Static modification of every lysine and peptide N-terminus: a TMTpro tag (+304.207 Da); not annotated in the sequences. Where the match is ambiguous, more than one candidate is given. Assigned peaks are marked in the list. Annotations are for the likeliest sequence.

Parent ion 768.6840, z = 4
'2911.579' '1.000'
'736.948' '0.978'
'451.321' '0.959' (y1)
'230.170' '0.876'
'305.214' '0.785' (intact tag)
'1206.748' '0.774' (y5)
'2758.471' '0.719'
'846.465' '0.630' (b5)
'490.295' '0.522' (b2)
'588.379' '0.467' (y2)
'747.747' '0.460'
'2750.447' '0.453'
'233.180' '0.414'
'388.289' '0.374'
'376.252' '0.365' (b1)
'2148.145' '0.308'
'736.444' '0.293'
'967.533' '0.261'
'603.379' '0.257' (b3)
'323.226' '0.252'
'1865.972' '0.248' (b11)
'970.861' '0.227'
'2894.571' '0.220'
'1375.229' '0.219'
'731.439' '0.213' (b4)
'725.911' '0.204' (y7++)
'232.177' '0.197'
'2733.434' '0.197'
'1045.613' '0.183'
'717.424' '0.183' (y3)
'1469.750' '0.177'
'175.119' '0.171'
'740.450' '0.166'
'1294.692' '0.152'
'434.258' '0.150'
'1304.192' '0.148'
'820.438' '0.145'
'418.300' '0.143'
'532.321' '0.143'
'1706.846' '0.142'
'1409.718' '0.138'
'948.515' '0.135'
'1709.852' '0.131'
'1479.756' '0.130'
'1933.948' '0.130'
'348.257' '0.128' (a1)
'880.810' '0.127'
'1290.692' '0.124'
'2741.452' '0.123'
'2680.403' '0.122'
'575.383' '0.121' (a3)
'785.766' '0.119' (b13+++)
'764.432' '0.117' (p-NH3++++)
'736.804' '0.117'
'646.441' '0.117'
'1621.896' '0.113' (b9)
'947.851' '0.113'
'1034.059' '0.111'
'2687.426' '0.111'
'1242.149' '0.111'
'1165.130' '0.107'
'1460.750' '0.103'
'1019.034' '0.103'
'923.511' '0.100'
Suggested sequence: ANIQDVEKDEDGKEHK [almost certain]
Modified residues: only the fixed ones; Precursor error: +0.9 ppm; Matched intensity: 35%; Backbone bonds with an ion: 10 of 15; Neutral mass: 3070.707 Da; Residues the ladder does not order: V6-D9, E10-D11, G12-K13

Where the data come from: The sample material stems from Mus musculus. Sample conditions: strain: C57BL/6J; genotype: wild type; mixed in run: ages 6, 15, 24 and 30 months. Enzyme: trypsin. MS used: Orbitrap Fusion Lumos.